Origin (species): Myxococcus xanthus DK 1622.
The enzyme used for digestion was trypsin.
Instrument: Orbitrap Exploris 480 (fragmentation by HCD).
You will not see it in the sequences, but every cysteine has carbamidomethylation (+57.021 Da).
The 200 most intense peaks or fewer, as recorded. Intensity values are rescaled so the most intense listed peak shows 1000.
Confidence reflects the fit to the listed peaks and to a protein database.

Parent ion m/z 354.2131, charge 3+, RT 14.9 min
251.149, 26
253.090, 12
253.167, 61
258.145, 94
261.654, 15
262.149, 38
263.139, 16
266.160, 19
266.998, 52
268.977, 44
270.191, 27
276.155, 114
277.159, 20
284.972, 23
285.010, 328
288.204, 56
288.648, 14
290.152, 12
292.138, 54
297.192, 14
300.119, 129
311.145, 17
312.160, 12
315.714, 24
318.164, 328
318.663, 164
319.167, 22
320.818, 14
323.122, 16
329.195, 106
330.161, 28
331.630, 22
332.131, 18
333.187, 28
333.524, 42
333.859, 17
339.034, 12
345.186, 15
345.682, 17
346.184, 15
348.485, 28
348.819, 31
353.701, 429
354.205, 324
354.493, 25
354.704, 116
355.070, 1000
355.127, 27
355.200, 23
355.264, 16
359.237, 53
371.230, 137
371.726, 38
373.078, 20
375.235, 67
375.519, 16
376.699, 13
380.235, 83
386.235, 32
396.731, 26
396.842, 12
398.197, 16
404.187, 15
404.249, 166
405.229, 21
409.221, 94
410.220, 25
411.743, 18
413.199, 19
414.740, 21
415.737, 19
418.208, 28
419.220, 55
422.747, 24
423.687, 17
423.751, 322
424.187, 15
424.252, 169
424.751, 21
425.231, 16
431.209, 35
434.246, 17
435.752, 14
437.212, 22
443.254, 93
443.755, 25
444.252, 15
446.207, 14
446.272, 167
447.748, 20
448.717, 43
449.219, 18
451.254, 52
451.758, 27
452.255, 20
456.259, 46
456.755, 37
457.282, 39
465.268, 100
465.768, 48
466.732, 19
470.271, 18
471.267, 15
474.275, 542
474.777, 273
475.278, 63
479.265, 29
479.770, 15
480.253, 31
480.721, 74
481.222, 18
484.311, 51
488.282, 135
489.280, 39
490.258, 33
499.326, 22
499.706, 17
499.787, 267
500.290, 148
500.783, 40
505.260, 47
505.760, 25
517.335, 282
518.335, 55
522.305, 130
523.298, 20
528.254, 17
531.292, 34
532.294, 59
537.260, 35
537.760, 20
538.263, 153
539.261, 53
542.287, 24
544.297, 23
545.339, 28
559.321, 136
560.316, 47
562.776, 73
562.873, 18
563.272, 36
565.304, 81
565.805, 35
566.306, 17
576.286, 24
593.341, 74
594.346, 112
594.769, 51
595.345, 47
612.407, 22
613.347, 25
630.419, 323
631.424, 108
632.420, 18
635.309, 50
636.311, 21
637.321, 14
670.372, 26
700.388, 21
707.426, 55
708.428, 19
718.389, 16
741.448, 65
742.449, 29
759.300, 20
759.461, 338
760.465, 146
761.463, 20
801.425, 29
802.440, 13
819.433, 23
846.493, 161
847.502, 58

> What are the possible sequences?
ITSELLKEK
Match confidence: near certain

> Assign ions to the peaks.
276.16,y2
404.25,y3
517.34,y4
630.42,y5
315.71,y5²⁺
759.46,y6
380.24,y6²⁺
846.49,y7
423.75,y7²⁺
474.28,y8²⁺
544.30,b5
258.15,y2-H2O
499.33,y4-H2O
612.41,y5-H2O
741.45,y6-H2O
371.23,y6-H2O²⁺
465.27,y8-H2O²⁺
413.20,b4-H2O
484.31,int(ELLK)
277.16,y2 isotope
424.25,y7²⁺ isotope
424.75,y7²⁺ 2nd isotope
465.77,y8-H2O²⁺ isotope
474.78,y8²⁺ isotope
475.28,y8²⁺ 2nd isotope
518.34,y4 isotope
631.42,y5 isotope
742.45,y6-H2O isotope
760.47,y6 isotope
761.46,y6 2nd isotope
847.50,y7 isotope

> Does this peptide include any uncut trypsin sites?
1 missed: after K7.